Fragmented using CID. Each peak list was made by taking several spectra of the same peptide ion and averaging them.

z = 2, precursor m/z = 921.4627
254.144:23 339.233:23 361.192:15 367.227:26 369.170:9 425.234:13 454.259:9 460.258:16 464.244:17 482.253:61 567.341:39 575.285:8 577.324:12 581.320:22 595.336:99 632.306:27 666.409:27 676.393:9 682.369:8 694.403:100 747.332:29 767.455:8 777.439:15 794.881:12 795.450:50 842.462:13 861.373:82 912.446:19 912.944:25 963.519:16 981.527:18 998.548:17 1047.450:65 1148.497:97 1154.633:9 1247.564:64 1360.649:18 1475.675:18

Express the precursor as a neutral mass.
By the relation M = (m/z − 1.00728) × 2, M is 1840.911 Da.

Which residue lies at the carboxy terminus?
R, that is, arginine.

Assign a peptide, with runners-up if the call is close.
GPVIDIVTWNDGDVWR, firm

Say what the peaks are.
694.403 = b7 | 595.336 = b6 | 1148.497 = y9 | 861.373 = y7 | 1047.450 = y8 | 1247.564 = y10 | 482.253 = b5 | 795.450 = b8 | 567.341 = a6 | 747.332 = y6 | 632.306 = y5 | 666.409 = a7 | 367.227 = b4 | 912.944 = p-NH3²⁺ | 254.144 = b3 | 339.233 = a4 | 912.446 = p-H2O²⁺ | 1475.675 = y12 | 1360.649 = y11 | 981.527 = b9 | 464.244 = b5-H2O | 460.258 = y3 | 963.519 = b9-H2O | 777.439 = b8-H2O | 361.192 = y2 | 425.234 = int(PVID) | 794.881 = y13²⁺ | 577.324 = b6-H2O | 676.393 = b7-H2O | 454.259 = a5 | 767.455 = a8 | 575.285 = y4

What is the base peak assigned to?
m/z 694.403 = b7; the first 7 residues (GPVIDIV), charge 1+.

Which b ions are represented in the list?
b3, b4, b5, b6, b7, b8 and b9.

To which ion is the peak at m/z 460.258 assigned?
m/z 460.258 = y3; the last 3 residues (VWR), charge 1+.